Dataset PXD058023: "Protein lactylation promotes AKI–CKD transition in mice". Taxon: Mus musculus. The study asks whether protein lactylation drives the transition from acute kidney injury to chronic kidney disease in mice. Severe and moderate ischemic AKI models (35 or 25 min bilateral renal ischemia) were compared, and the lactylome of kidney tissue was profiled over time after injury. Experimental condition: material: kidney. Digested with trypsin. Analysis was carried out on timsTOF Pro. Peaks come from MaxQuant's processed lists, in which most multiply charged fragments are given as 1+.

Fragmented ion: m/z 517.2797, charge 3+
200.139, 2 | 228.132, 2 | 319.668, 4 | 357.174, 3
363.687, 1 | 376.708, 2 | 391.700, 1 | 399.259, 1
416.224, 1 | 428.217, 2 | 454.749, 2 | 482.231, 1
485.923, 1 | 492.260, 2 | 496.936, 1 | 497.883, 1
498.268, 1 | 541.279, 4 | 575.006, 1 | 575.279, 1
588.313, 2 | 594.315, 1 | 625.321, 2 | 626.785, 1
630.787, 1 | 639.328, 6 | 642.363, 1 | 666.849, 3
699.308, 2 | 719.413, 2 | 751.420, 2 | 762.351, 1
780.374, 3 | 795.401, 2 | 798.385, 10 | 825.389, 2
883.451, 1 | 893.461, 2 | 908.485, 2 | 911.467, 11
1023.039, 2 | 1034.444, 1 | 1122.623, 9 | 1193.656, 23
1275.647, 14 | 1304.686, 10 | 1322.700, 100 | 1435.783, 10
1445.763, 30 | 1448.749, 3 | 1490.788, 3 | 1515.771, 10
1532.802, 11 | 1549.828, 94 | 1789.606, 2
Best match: NLEAK[hydroxyisobutyryl]IAHFHQR
Reliability: high
Modifications: hydroxyisobutyrylation on K5
Elemental formula: C69H108N22O19
Calculated monoisotopic mass: 1548.8161 Da
Error: +0.7 ppm
Share of listed intensity explained: 63%
Source protein: 2-amino-3-ketobutyrate coenzyme A ligase, mitochondrial (Gcat, O88986)
Residues the ladder does not order: A7-R12
Identified fragments:
795.401 y6
908.485 y7
454.749 y7²⁺
1122.623 y8
1193.656 y9
1322.700 y10
1435.783 y11
228.132 b2
357.174 b3
428.217 b4
1304.686 y10-H2O
625.321 b5-NH3
200.139 a2
1549.828 precursor
399.259 internal AK[hydroxyisobutyryl]I